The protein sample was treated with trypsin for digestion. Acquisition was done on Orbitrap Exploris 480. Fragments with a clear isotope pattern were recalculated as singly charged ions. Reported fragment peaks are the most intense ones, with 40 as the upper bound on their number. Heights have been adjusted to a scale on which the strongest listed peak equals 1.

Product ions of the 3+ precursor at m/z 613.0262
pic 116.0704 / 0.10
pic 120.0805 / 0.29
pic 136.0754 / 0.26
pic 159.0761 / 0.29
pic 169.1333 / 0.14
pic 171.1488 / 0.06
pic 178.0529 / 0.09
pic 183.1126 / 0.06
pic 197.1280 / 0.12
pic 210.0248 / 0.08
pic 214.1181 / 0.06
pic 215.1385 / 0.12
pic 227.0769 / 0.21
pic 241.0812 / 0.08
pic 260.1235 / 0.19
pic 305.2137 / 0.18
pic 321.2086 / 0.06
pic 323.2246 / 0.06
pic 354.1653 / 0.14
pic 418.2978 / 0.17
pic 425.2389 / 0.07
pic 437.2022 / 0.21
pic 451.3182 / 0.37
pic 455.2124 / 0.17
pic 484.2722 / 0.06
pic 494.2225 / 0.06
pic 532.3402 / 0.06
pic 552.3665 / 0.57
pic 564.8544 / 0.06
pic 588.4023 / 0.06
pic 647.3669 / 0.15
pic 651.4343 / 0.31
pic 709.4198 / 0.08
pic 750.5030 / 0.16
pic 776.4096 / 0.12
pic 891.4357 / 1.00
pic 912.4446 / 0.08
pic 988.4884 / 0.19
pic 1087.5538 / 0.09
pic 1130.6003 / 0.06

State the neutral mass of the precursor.
By the relation M = (m/z − 1.00728) × 3, M is 1836.057 Da.

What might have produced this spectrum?
1. [TMTpro]-LNDEDPVVVTK[TMTpro] 0.99

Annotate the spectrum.
int PV-CO = 169.1333, int PV = 197.1280, cleaved tag = 305.2137, b1 = 418.2978, y1 = 451.3182, b2 = 532.3402, y2 = 552.3665, b3 = 647.3669, y3 = 651.4343, y4 = 750.5030, b4 = 776.4096, b5 = 891.4357, b6 = 988.4884, b7 = 1087.5538

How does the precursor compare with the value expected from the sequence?
The m/z calculates to 613.0236, so the error is +4.2 ppm.